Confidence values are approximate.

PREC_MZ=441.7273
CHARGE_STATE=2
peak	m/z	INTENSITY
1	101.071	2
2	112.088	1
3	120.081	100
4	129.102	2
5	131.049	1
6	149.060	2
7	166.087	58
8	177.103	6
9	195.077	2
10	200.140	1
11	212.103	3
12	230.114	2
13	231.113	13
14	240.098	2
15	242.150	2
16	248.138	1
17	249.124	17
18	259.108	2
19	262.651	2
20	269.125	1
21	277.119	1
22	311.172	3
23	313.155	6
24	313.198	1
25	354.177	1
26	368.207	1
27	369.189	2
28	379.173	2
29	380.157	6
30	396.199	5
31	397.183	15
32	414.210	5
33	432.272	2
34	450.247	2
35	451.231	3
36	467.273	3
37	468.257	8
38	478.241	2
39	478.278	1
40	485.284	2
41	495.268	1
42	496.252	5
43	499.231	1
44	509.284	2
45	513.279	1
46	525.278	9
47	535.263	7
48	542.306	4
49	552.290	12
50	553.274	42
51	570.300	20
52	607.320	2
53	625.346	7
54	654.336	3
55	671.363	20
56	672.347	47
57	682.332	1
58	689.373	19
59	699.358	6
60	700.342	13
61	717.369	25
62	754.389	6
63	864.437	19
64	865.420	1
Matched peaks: 166.087 y1 +F, 313.155 y2 +F, 625.346 y5 +RVG, 754.389 y6 +E, 414.210 b3 +QER, 513.279 b4 +V, 570.300 b5 +G, 717.369 b6 +F, 451.231 y4-H2O, 369.189 y6-NH3++, 240.098 b2-H2O, 396.199 b3-H2O, 397.183 b3-NH3, 495.268 b4-H2O, 496.252 b4-NH3, 248.138 b4-H2O++, 552.290 b5-H2O, 553.274 b5-NH3, 699.358 b6-H2O, 700.342 b6-NH3, 101.071 a1, 230.114 a2, 485.284 a4, 542.306 a5, 689.373 a6, 313.198 int. RVG, 112.088 R-NH3 immonium, 120.081 F immonium
Ranked matches:
1. QERVGFF 99%
PTMs: none | Elemental formula: C41H59N11O11 | Theoretical neutral mass: 881.4396 Da | Organism: Caenorhabditis elegans | Neutral mass: 881.440 Da | Stretches of unproven order: none

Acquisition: Sample species: Caenorhabditis elegans. Sample conditions: strain: syp-4::ha(ie29); gfp::cosa-1(meIs8); genotype: HA-tagged SYP-4, GFP-tagged COSA-1; material: meiotic nuclei from germline; time: young adult (48 hours after L1); medium: peptone-enriched nematode growth medium with E. coli OP50; treatment: bait: anti-HA antibody (SYP-4::HA); extract: anti-HA immunoprecipitation, in-gel digestion. The protease used was chymotrypsin.